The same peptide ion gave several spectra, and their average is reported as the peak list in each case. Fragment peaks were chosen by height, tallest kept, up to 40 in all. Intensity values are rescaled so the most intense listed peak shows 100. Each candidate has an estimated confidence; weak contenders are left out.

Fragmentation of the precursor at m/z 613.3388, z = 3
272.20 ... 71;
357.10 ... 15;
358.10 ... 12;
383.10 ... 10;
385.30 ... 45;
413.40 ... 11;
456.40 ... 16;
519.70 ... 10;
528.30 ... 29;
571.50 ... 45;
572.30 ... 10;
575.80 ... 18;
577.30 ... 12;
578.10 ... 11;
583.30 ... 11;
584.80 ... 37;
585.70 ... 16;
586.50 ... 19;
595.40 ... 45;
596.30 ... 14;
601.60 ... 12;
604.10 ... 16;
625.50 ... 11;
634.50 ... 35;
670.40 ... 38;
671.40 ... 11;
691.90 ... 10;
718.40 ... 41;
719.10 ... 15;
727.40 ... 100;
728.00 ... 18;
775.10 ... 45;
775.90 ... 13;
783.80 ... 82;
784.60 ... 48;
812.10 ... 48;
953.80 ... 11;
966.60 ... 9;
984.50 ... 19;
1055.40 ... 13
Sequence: NTGESSPVLVALVDALPR
Conf.: confident
Close rivals: nothing close
Theoretical neutral mass: 1836.9945 Da
Explained intensity: 64%
Bonds covered: 11 of 17
Protein match: Diphthine--ammonia ligase (mug71, Q9USQ7)
Taxon: Schizosaccharomyces pombe
Order not fixed by the main ion series: N1-T2, G3-E4, S5-P7, V8-L9, P17-R18
Fragment matches: {"272.20": "y2", "385.30": "y3", "456.40": "y4", "571.50": "y5", "670.40": "y6", "953.80": "y9", "583.30": "y11^2", "719.10": "y14^2", "812.10": "y16^2", "984.50": "b10", "1055.40": "b11", "528.30": "b11^2", "584.80": "b12^2", "634.50": "b13^2", "691.90": "b14^2", "727.40": "b15^2", "966.60": "b10-H2O", "575.80": "b12-H2O^2", "625.50": "b13-H2O^2", "783.80": "y15^2 or b16^2", "671.40": "y6 13C"}

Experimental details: Sample species: Schizosaccharomyces pombe. Fragmentation technique: CID. Expect fragment mass errors of up to 0.5 m/z.